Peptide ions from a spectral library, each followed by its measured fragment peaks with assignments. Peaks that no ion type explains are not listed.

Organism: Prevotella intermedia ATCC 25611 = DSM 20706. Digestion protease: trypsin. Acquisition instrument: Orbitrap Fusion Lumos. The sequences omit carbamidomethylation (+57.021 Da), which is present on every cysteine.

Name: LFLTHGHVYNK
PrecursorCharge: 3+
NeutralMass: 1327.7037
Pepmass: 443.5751
m_z: [110.071,120.080,129.102,130.086,136.076,147.113,167.092,187.144,195.087,211.119,215.139,233.165,237.134,239.114,243.145,244.129,261.158,278.113,294.156,332.147,334.187,352.198,405.880,407.193,409.219,419.206,424.219,427.717,431.215,433.194,457.220,469.236,469.732,478.241,523.287,525.777,534.783,599.312,599.809,608.317,660.347,700.342,717.367,837.403,854.426,937.463,938.454,955.474]
intensity: [219,848,423,134,119,232,24,81,116,28,42,999,28,127,38,115,487,31,124,36,41,39,22,34,22,61,242,500,85,51,53,57,44,373,119,61,258,33,39,230,109,46,406,26,210,20,39,235]
ann: ["immonium H","immonium F","y1-H2O","y1-NH3","immonium Y","y1","int. HG-CO","int. LT-CO","int. HG","int. TH-CO","int. LT","a2","int. HV","int. TH","y2-H2O","y2-NH3","b2","int. YN","int. GHV","int. HGH","int. LTH-H2O","int. LTH","y10+++","y3-NH3","int. LTHG","y7-NH3++","y3","y7++","int. HGHV","int. THGH","int. GHVY","y8-H2O++","y8-NH3++","y8++","y4","b9-H2O++","b9++","y10-H2O++","y10-NH3++","y10++","y5","y6-NH3","y6","y7-NH3","y7","y8-H2O","y8-NH3","y8"]
Probability correct: 0.99

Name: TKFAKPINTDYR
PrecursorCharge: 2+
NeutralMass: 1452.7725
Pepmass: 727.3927
m_z: [175.118,200.139,212.139,230.149,338.182,347.207,359.207,377.218,439.720,448.255,503.769,539.290,541.264,576.350,612.822,668.299,676.867,718.387,718.882,781.385,786.480,861.414,878.436,1006.531,1077.568,1116.603,1224.636]
intensity: [26,60,23,137,420,67,53,141,19,138,40,15,13,110,90,31,27,16,45,33,15,19,999,154,214,119,143]
ann: ["y1","int. AK","b2-H2O","b2","y2","int. KFA","b3-H2O","b3","y7++","b4","y8++","y9++","int. PINTD","b5","y10++","y5","y11++","parent-H2O++","parent-NH3++","y6","b7","y7-NH3","y7","y8","y9","b10","y10"]
Probability correct: 0.99

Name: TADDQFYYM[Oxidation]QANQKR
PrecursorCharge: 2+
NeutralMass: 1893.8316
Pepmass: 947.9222
m_z: [136.076,145.097,173.092,175.119,288.120,359.120,403.147,430.159,531.203,545.314,616.351,660.256,744.410,827.447,891.442,915.923,990.511,1054.508,1153.572,1217.569,1300.640,1364.635]
intensity: [160,260,218,373,201,244,451,148,227,235,379,167,329,489,263,181,920,536,999,640,681,296]
ann: ["immonium Y","a2","b2","y1","b3","int. DDQ","b4","int. ADDQ","b5","y4","y5","b6-H2O","y6","y7-CH4SO","y7","parent-CH4SO++","y8-CH4SO","y8","y9-CH4SO","y9","y10-CH4SO","y10"]
Probability correct: 0.99

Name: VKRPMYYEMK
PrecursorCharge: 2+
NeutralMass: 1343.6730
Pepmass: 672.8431
m_z: [102.055,104.052,129.102,130.086,136.075,147.112,201.105,228.170,229.100,260.142,278.153,293.112,384.271,389.185,392.163,407.196,469.749,470.251,525.263,534.270,555.225,559.261,570.258,599.788,612.363,623.310,663.842,733.317,747.432,775.426,815.308,910.494,938.489,961.414,1039.537,1067.532,1099.504,1100.494,1117.512,1170.576,1198.572,1199.575]
intensity: [39,153,536,256,165,543,25,30,51,75,786,53,212,134,28,70,42,46,31,200,25,29,94,52,61,23,31,28,73,177,24,170,177,158,238,999,23,35,52,157,241,248]
ann: ["immonium E","immonium M","y1-H2O","y1-NH3","immonium Y","y1","int. PM-CO","b2","int. PM","y2-H2O","y2","int. YE","b3","y3-H2O","int. PMY","y3","b7++","b7++ isotope","b8-H2O++","b8++","int. PMYY","y8++","y4","b9++","b5","y9++","parent-H2O++","y5","a6","b6","int. PMYYEM","a7","b7","y7","a8","b8","y8-H2O","y8-NH3","y8","a9","b9","b9 isotope"]
Probability correct: 0.99